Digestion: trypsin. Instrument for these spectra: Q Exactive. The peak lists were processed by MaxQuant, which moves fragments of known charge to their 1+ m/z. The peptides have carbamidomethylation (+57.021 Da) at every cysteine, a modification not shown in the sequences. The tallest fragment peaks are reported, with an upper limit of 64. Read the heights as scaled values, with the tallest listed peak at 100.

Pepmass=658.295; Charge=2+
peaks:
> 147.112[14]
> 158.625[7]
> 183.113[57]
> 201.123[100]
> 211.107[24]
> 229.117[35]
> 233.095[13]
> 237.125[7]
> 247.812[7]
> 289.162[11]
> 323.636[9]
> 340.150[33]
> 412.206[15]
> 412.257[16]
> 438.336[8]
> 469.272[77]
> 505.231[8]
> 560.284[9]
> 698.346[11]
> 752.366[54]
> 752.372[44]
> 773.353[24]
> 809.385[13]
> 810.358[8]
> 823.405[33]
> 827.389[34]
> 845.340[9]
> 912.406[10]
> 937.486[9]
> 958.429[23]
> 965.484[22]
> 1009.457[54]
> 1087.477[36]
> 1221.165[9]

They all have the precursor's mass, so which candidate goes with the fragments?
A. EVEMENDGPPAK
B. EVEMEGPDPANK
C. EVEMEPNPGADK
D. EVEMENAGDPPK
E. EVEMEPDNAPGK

EVEMENDGPPAK (A).

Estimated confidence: 0.99
Explained peaks: 147.11 -> y1, 201.12 -> a2, 211.11 -> b2-H2O, 229.12 -> b2, 340.15 -> b3-H2O, 412.26 -> y4, 469.27 -> y5, 698.35 -> y7, 809.39 -> y8-H2O, 810.36 -> y8-NH3, 827.39 -> y8, 958.43 -> y9, 1087.48 -> y10